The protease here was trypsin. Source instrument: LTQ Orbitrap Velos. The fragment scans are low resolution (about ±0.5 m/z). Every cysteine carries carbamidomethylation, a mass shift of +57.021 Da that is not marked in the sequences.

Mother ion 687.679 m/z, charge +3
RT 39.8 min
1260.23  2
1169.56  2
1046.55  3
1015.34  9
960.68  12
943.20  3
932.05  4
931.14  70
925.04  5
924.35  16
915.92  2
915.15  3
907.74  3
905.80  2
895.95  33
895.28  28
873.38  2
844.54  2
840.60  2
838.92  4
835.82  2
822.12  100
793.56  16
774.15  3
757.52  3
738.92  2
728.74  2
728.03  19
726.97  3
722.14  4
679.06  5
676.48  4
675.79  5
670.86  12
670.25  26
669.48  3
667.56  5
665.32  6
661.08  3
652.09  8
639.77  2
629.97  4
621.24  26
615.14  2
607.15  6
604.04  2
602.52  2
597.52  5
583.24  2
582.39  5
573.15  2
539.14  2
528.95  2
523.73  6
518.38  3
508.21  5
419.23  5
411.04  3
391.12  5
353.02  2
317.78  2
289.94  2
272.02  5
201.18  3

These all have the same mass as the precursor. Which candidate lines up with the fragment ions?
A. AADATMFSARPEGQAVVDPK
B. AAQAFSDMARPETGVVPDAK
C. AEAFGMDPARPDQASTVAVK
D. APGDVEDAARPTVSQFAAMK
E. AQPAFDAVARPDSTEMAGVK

C.

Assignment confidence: secure
Annotated peaks:
201.18  b2
272.02  b3
419.23  b4
508.21  y10 2+
607.15  b6
629.97  b12 2+
670.25  y13 2+
722.14  b7
728.03  y14 2+
793.56  y15 2+
822.12  y16 2+
895.28  y17 2+
931.14  y18 2+
1015.34  y10
1046.55  b10